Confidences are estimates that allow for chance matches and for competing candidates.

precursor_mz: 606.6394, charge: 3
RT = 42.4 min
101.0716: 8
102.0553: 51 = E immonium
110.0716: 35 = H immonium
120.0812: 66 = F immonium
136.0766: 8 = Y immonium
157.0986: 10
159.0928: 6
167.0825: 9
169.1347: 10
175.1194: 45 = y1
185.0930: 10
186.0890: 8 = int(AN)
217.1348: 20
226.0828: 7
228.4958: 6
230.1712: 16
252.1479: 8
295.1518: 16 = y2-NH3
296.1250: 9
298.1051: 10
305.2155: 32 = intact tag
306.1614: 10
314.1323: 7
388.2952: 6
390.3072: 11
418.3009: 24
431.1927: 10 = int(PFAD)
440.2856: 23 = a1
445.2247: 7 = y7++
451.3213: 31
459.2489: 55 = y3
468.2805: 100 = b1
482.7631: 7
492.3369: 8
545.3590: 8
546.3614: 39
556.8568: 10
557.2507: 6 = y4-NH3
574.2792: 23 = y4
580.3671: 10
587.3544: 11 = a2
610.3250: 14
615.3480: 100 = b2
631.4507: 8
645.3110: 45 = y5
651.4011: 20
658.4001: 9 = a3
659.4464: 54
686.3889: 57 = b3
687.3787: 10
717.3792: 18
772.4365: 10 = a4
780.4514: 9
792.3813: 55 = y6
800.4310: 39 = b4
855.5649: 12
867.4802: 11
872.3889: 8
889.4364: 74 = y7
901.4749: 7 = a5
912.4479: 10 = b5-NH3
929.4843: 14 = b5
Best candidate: (+304.21)-YFANEPFADFHR, 0.99
Modifications: a TMTpro tag on the N-terminus | Elemental formula: C80[13C]7H117N19[15N]2O22 | Monoisotopic mass: 1816.8858 Da | Mass error: +5.8 ppm | Intensity explained: 66% | Cleavages seen: 10 of 11 | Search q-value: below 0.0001 | From protein: Sortilin-related receptor (Sorl1, O88307) | Measured neutral mass: 1816.896 Da | Order taken from the database: F10-H11

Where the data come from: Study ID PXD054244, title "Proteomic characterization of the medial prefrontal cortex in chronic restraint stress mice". The sample originates from Mus musculus. Sample details: material: medial prefrontal cortex. The digesting enzyme was trypsin. For these measurements the instrument was Orbitrap Fusion Lumos.